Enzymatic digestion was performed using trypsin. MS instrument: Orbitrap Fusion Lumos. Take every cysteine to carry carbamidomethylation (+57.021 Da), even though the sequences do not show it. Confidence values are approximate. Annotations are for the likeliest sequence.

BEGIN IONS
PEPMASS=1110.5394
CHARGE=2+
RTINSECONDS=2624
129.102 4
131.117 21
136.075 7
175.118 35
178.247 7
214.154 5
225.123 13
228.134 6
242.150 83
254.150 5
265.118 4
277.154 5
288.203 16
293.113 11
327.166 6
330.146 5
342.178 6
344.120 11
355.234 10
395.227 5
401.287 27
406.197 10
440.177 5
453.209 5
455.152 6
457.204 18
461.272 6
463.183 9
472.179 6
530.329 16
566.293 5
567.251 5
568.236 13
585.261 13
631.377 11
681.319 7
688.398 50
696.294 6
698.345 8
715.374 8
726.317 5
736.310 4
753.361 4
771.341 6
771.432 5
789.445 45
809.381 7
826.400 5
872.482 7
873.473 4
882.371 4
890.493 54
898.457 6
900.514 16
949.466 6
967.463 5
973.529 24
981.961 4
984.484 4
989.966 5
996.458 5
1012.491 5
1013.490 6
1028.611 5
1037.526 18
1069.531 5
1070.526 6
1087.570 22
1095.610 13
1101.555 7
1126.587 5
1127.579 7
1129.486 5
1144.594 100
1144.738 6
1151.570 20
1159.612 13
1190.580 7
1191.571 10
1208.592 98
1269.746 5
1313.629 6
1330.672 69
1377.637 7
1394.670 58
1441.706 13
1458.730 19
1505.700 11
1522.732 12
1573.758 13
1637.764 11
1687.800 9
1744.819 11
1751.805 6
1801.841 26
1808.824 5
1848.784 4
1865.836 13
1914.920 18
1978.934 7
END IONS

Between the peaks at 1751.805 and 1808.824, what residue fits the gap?
The peaks are 57.019 apart, matching glycine (G) with residue mass 57.021.

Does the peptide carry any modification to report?
Yes, the peptide bears oxidation on M12.

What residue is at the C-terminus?
R, that is, arginine.

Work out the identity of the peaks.
175.118: y1 | 288.203: y2 | 401.287: y3 | 530.329: y4 | 631.377: y5 | 688.398: y6 | 789.445: y7 | 890.493: y8 | 1037.526: y9 | 1151.570: y10 | 1208.592: y11 | 1394.670: y12 | 1522.732: y13 | 1637.764: y14 | 1751.805: y15 | 1808.824: y16 | 1865.836: y17 | 1978.934: y18 | 989.966: y18++ | 242.150: b2 | 355.234: b3 | 698.345: b7 | 826.400: b8 | 1012.491: b9 | 771.432: y7-H2O | 872.482: y8-H2O | 873.473: y8-NH3 | 973.529: y9-CH4SO | 1087.570: y10-CH4SO | 1144.594: y11-CH4SO | 1190.580: y11-H2O | 1191.571: y11-NH3 | 1330.672: y12-CH4SO | 1377.637: y12-NH3 | 1458.730: y13-CH4SO | 1505.700: y13-NH3 | 753.361: y13-NH3++ | 1573.758: y14-CH4SO | 1687.800: y15-CH4SO | 1744.819: y16-CH4SO | 1801.841: y17-CH4SO | 1914.920: y18-CH4SO | 225.123: b2-NH3 | 395.227: b4-NH3 | 566.293: b6-NH3 | 681.319: b7-NH3 | 809.381: b8-NH3 | 214.154: a2 | 984.484: a9 | 228.134: int(LGG) | 342.178: int(LGGN) | 344.120: int(GGND) | 1013.490: b9 isotope

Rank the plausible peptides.
* LQLGGNDQWGNM[Oxidation]TTGTELIR	confident, 99%

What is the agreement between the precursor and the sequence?
The calculated m/z equals 1110.5393; accordingly, the error equals +0.1 ppm.

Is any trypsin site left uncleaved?
No, none.

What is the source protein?
Tyrosine--tRNA ligase (tyrS, A0A2D3LHY2), residues 192 to 211.

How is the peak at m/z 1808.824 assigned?
Ion y16 is the peak at m/z 1808.824: the last 16 residues (GNDQWGNMTTGTELIR), charge 1+.